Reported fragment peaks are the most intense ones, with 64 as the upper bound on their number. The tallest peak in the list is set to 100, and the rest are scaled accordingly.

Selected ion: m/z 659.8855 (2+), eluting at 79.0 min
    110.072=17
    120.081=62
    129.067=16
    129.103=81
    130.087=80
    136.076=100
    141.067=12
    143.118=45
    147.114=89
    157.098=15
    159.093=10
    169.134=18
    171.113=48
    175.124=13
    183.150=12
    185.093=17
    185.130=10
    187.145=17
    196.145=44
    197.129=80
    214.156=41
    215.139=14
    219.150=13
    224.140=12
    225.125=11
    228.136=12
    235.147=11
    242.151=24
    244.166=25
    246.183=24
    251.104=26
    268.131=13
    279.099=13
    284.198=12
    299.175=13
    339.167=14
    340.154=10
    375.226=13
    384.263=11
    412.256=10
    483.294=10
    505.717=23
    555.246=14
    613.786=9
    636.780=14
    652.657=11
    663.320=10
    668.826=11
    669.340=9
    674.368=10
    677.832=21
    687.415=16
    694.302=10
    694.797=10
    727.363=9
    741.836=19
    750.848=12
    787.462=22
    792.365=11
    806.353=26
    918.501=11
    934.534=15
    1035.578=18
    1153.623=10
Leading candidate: AVITFLDAILDK (prob. 0.99)
Chemical formula: C62H103N13O18; Theoretical neutral mass: 1317.7544 Da; Measured neutral mass: 1317.756 Da; Order not fixed by the main ion series: A1-V2, D7-I9, L10-D11
Interpreted peaks: 147.114 -> y_1 | 129.103 -> y_1-H2O | 130.087 -> y_1-NH3 | 120.081 -> immonium F | 171.113 -> b_2 | 143.118 -> a_2 | 787.462 -> y_7 | 1035.578 -> y_9 | 934.534 -> y_8 | 375.226 -> y_3 | 284.198 -> b_3 | 674.368 -> y_6

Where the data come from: The digest was prepared with trypsin. Note that fragmentation was by HCD.